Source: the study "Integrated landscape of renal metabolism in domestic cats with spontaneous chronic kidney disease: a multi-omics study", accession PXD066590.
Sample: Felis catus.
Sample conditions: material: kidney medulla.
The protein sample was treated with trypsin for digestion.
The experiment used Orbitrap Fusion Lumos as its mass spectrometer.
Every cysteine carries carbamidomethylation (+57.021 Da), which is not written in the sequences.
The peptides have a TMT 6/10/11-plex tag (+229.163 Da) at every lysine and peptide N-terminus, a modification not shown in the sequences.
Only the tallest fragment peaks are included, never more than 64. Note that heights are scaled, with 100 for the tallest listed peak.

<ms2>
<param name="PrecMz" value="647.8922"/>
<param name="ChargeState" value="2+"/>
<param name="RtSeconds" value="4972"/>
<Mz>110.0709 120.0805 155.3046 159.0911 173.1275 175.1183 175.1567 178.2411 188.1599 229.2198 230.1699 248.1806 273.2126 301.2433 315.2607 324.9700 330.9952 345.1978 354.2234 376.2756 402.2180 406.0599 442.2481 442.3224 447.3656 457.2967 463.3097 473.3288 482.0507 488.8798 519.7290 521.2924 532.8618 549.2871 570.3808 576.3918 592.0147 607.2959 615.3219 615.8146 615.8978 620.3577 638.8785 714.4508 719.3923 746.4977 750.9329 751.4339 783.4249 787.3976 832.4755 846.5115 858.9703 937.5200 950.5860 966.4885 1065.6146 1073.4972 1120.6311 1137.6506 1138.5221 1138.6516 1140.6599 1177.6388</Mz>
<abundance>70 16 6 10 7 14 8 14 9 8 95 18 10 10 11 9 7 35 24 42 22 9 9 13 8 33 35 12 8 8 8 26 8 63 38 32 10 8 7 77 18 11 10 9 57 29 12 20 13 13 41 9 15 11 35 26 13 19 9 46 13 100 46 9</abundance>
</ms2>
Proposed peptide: DGFVALSK, probability 99%
Calculated monoisotopic mass: 1293.7698 Da
Error: +0.0 ppm
Share of listed intensity explained: 37%
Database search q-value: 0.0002
From protein: ATP-dependent RNA helicase (DDX1, A0ABI7X6H9)
Location: 253-260
Precursor neutral mass: 1293.770 Da
Peaks accounted for: 230.17 [cleaved tag], 549.29 [b3], 719.39 [b5], 376.28 [y1], 832.48 [b6], 463.31 [y2], 345.20 [b1], 950.59 [y7], 576.39 [y3], 746.50 [y5], 521.29 [a3], 402.22 [b2], 120.08 [imm(F)]